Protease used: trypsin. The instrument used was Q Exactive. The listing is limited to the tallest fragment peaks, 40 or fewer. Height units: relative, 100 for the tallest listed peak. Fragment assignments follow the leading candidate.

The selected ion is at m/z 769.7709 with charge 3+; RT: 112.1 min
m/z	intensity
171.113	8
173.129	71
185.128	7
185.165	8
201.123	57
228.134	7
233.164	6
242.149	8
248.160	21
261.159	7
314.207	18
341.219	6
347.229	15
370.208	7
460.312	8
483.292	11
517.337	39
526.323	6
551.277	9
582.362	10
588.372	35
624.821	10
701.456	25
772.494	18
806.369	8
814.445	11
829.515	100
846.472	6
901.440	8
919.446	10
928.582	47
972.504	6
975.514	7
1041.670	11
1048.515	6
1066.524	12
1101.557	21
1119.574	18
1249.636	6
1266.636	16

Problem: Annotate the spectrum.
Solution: 248.16 [y2], 347.23 [y3], 460.31 [y4], 517.34 [y5], 588.37 [y6], 701.46 [y7], 772.49 [y8], 829.52 [y9], 928.58 [y10], 1041.67 [y11], 201.12 [b2], 314.21 [b3], 846.47 [b7], 975.51 [b8], 1119.57 [b10], 1266.64 [b11], 1101.56 [b10-H2O], 551.28 [b10-H2O 2+], 624.82 [b11-H2O 2+], 173.13 [a2], 171.11 [int(GL)], 185.13 [int(AL)], 228.13 [int(VGA)], 233.16 [int(LF-CO)], 242.15 [int(GAL)], 261.16 [int(LF)], 341.22 [int(LVGA)]

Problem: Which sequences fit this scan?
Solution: TVLFKEQEGSFLVGALAGLVTK
Probability: 99%

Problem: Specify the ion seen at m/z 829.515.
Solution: m/z 829.515 is y9: the last 9 residues (GALAGLVTK), charge 1+.

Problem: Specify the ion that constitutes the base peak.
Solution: The identity of the m/z 829.515 peak is y9: the last 9 residues (GALAGLVTK), charge 1+.